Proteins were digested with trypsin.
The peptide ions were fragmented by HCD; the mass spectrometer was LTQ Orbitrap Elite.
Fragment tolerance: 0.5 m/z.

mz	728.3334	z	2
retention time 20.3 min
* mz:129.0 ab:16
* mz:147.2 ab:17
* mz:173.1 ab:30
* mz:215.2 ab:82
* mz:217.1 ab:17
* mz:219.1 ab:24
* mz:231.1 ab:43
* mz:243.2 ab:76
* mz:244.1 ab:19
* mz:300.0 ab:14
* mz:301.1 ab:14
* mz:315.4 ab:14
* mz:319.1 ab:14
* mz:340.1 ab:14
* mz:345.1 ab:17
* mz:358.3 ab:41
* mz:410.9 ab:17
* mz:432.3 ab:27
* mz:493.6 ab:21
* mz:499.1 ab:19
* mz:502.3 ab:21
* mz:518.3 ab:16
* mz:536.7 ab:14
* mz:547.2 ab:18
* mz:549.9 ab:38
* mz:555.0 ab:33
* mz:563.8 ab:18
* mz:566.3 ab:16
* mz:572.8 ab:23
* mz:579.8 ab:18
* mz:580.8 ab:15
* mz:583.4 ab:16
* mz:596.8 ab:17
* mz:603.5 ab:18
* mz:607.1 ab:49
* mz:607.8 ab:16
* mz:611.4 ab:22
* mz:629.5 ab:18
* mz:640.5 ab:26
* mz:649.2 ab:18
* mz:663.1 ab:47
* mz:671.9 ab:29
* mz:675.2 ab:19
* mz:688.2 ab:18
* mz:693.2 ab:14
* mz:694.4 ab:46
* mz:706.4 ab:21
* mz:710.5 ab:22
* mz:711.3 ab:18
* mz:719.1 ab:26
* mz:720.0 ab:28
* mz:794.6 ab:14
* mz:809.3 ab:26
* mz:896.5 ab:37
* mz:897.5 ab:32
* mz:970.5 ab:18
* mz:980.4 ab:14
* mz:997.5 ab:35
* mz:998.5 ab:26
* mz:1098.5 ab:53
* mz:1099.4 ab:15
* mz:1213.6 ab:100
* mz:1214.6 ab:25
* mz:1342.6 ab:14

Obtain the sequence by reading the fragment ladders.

Precursor m/z 728.3334, charge 2+, neutral mass 1454.652 Da.

y series, C-terminal residue first, counted from water plus a proton (19.018):
y1 147.2: +128.2 = K/Q
y3 432.3: +285.1 = possibly E + R, or V + W
y4 547.2: +114.9 = D
y5 694.4: +147.2 = F
y6 809.3: +114.9 = D
y7 896.5: +87.2 = S
y8 997.5: +101.0 = T
y9 1098.5: +101.0 = T
y10 1213.6: +115.1 = D
y11 1342.6: +129.0 = E
From the final y ion to the whole peptide (MH+): 113.1 = L/I

For the b series, read from the N-terminus and start from a proton (1.007):
b2 243.2: +242.2 = possibly E + L/I, or K/Q + N
b3 358.3: +115.1 = D

Combined: LEDTTSDFD[gap 285.1](K/Q). These steps give only the mass of each gap. Each L may be isoleucine.

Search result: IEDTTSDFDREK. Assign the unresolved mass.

285.1 = RE (calculated 285.144)
Peptide mass: 1454.653 Da (calculated).

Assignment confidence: 0.99
Peak labels: y1 147.2, y3 432.3, y4 547.2, y5 694.4, y6 809.3, y7 896.5, y8 997.5, y9 1098.5, y9++ 549.9, y10 1213.6, y10++ 607.1, y11 1342.6, y11++ 671.9, b2 243.2, b3 358.3, y1-H2O 129.0, b3-H2O 340.1, a2 215.2, y8 M+1 998.5, y9 M+1 1099.4, y10 M+1 1214.6